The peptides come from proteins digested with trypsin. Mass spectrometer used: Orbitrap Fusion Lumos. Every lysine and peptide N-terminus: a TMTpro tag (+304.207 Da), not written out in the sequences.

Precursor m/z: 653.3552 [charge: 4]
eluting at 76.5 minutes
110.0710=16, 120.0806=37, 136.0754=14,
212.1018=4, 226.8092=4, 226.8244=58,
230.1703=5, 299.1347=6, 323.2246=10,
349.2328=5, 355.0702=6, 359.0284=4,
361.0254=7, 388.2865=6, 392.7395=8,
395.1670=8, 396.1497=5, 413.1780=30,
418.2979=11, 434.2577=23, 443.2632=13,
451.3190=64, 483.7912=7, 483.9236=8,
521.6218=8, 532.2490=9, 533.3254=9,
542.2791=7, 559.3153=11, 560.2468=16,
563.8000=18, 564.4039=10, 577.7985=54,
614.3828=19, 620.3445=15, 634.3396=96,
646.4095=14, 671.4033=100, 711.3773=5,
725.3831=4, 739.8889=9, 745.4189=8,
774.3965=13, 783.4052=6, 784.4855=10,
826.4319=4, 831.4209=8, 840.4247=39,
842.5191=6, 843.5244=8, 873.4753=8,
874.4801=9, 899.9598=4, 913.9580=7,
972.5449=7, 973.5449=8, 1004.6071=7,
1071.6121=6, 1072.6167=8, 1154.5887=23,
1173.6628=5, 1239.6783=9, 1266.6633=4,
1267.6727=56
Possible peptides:
  Q[Ammonia-loss]IWHSSGAIPGGSNFIGYK | likely, 65%
Measured neutral mass: 2609.392 Da
Labelled peaks: 110.07 [H immonium] | 120.08 [F immonium] | 136.08 [Y immonium] | 212.10 [PGG internal] | 299.13 [PGGS internal] | 413.18 [PGGSN internal] | 451.32 [y1] | 542.28 [b7^2] | 560.25 [PGGSNF internal] | 577.80 [b8^2] | 614.38 [y2] | 634.34 [b9^2] | 671.40 [y3] | 711.38 [b11^2] | 739.89 [b12^2] | 774.40 [b13-18^2] | 783.41 [b13^2] | 784.49 [y4] | 831.42 [b14-18^2] | 840.42 [b14^2] | 913.96 [b15^2] | 1154.59 [b8] | 1239.68 [a9] | 1267.67 [b9]